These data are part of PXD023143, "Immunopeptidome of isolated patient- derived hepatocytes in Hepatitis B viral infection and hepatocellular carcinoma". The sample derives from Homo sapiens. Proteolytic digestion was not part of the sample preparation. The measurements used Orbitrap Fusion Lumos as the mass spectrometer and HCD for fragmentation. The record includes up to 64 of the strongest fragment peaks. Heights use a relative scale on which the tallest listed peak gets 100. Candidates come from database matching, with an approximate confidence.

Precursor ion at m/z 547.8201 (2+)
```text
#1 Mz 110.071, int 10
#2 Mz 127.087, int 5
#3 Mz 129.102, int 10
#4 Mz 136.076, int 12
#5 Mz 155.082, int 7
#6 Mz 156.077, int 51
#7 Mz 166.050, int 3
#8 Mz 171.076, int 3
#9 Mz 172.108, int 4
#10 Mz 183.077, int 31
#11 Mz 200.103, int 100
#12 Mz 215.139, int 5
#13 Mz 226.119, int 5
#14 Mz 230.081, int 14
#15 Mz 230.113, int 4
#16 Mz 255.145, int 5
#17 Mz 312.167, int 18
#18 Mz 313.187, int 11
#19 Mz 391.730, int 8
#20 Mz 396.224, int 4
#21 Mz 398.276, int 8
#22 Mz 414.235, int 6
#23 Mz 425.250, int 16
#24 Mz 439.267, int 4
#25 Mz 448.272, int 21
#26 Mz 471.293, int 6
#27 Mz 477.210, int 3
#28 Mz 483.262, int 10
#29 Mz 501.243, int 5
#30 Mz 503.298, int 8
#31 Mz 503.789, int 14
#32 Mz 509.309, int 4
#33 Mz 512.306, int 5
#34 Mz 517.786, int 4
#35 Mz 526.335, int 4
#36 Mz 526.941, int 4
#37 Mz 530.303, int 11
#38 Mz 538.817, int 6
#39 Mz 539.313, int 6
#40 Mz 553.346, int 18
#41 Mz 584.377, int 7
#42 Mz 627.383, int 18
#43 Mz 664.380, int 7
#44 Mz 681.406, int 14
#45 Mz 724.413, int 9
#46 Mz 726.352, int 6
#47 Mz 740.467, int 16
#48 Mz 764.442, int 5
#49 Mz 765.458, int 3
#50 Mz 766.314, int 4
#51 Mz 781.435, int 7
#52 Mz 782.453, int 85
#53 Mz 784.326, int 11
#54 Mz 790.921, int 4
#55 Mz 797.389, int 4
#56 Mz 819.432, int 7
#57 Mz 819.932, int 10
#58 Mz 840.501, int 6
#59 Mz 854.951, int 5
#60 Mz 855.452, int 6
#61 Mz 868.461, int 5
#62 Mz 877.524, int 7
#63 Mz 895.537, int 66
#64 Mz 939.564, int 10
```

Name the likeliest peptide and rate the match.
- AQITQKIGVH: secure, 99%

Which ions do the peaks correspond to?
110.071 -> Imm-H | 156.077 -> y1 | 172.108 -> a2 | 183.077 -> b2-NH3 | 200.103 -> b2 | 215.139 -> IT internal | 230.113 -> TQ internal | 255.145 -> y2 | 312.167 -> y3 | 313.187 -> b3 | 391.730 -> y7(2+) | 396.224 -> b4-H2O | 398.276 -> KIGV internal | 414.235 -> b4 | 425.250 -> y4 | 439.267 -> y8-H2O(2+) | 448.272 -> y8(2+) | 471.293 -> ITQK internal | 503.298 -> y9-H2O(2+) | 503.789 -> y9-NH3(2+) | 512.306 -> y9(2+) | 538.817 -> parent-H2O(2+) | 553.346 -> y5 | 664.380 -> y6-NH3 | 681.406 -> y6 | 764.442 -> y7-H2O | 765.458 -> b7-H2O | 782.453 -> y7 | 840.501 -> b8 | 877.524 -> y8-H2O | 895.537 -> y8 | 939.564 -> b9

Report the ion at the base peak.
Ion: b2. m/z: 200.103. Corresponds to the first 2 residues (AQ), charge 1+.

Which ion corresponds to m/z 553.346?
The ion y5 gives the peak at m/z 553.346; it corresponds to the last 5 residues (KIGVH), charge 1+.

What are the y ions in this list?
y1, y2, y3, y4, y5, y6, y7, y8 and y9.

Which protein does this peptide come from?
Ubiquitin-like protein ISG15 (ISG15, P05161), residues 30 to 39.